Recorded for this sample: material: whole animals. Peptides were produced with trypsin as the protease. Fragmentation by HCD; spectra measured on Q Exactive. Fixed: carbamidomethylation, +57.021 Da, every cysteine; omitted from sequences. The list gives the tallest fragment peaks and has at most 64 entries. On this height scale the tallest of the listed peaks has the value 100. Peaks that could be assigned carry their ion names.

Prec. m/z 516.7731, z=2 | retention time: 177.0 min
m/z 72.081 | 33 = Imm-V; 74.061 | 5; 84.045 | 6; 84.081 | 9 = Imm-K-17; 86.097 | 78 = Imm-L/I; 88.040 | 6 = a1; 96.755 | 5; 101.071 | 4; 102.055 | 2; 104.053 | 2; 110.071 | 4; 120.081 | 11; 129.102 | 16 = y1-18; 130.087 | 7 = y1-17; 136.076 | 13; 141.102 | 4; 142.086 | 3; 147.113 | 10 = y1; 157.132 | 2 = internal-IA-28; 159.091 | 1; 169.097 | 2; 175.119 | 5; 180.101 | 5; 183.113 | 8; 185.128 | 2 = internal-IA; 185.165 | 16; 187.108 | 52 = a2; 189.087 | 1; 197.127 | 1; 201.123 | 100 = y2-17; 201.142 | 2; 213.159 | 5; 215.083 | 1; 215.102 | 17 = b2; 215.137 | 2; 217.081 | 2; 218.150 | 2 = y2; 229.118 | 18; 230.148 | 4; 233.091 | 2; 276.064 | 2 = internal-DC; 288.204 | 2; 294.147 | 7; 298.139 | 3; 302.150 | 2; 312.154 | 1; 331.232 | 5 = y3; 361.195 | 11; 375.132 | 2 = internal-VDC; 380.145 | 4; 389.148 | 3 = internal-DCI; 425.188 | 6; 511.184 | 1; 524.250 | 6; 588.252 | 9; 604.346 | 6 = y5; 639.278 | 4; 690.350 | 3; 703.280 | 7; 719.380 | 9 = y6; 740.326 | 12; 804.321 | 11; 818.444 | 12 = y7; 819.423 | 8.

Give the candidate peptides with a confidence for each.
DVVDCIIAK
ID confidence: very strong
Likely interfering peptide: DLTDYMM(ox)K, charge 2, m/z 516.72; its peaks: b2 229.118, y2 294.147, y3 425.188, y4 588.252, y5 703.280, y6 804.321